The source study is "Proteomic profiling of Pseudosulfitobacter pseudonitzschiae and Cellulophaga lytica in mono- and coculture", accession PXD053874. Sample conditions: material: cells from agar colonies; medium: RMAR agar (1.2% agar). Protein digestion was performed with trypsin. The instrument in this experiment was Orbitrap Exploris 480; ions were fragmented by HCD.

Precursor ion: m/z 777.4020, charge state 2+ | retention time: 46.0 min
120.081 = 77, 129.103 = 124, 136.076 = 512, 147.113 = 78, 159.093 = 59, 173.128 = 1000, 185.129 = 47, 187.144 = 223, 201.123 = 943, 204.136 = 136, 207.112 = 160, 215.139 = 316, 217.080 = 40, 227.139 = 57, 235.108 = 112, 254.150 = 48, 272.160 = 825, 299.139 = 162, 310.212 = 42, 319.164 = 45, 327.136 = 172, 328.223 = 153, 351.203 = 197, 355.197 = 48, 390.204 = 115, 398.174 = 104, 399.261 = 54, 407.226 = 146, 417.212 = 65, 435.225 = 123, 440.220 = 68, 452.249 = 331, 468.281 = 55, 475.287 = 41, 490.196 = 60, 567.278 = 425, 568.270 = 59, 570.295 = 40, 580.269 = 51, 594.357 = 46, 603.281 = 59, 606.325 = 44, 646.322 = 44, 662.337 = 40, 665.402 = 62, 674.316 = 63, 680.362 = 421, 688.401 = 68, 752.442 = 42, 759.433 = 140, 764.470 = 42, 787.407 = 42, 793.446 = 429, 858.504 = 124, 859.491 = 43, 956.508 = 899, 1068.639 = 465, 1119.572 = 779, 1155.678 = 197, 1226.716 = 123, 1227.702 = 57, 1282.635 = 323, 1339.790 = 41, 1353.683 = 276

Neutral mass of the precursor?
Result 1552.789 Da; calc: (m/z − 1.00728) × 2.

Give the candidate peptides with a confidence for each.
SLAYYYLIDTFGK, probability 99%

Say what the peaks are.
120.081 (imm F), 129.103 (y1-18), 136.076 (imm Y), 147.113 (y1), 173.128 (a2), 185.129 (internal LA), 201.123 (b2), 204.136 (y2), 207.112 (internal AY-28), 217.080 (internal DT), 235.108 (internal AY), 254.150 (b3-18), 272.160 (b3), 299.139 (internal YY-28), 327.136 (internal YY), 351.203 (y3), 398.174 (internal AYY), 407.226 (a4), 417.212 (b4-18), 435.225 (b4), 440.220 (internal YYL), 452.249 (y4), 490.196 (internal YYY), 567.278 (y5), 603.281 (internal YYYL), 680.362 (y6), 793.446 (y7), 956.508 (y8), 1119.572 (y9), 1282.635 (y10), 1353.683 (y11)
Probably mixed in: TLLASPLVAAAAAVTGK (2+), giving 215.139 (b2), 328.223 (b3), 399.261 (b4), 475.287 (y5), 688.401 (y8), 759.433 (y9), 858.504 (y10), 1068.639 (y12), 1155.678 (y13), 1226.716 (y14), 1339.790 (y15)